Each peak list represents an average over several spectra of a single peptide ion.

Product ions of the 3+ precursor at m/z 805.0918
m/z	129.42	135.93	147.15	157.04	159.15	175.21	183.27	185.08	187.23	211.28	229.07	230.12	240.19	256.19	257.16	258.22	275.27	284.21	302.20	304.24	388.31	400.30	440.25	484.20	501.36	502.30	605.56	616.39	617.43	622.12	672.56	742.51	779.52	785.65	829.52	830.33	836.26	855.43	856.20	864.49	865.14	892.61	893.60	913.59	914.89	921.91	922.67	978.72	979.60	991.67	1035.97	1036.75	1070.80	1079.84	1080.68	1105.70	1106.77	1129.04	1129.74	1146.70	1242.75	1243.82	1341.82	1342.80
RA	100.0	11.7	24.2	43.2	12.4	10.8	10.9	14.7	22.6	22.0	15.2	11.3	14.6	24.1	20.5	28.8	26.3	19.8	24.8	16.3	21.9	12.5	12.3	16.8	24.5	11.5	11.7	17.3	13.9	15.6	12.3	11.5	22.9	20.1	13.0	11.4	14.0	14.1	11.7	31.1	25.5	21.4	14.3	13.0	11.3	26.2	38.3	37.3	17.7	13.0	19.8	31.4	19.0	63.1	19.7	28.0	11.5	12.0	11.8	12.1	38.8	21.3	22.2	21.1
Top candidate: GVVSDLDGTEVVHNVIYDIIQK, 0.99
Molecular formula: C107H173N27O36
Calculated mass: 2412.2537 Da
Peak assignments: 147.15 [y1] | 275.27 [y2] | 388.31 [y3] | 501.36 [y4] | 616.39 [y5] | 779.52 [y6] | 892.61 [y7] | 991.67 [y8] | 1105.70 [y9] | 1242.75 [y10] | 622.12 [y10^2] | 1341.82 [y11] | 785.65 [y13^2] | 836.26 [y14^2] | 864.49 [y15^2] | 921.91 [y16^2] | 978.72 [y17^2] | 1035.97 [y18^2] | 1079.84 [y19^2] | 1129.04 [y20^2] | 157.04 [b2] | 256.19 [b3] | 258.22 [y2-NH3] | 440.25 [b5-H2O] | 893.60 [y7 isotope] | 1106.77 [y9 isotope] | 1243.82 [y10 isotope] | 1342.80 [y11 isotope]

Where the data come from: The origin of the sample is Zea mays. Fragmentation mode: HCD. Fragment tolerance: 0.5 m/z.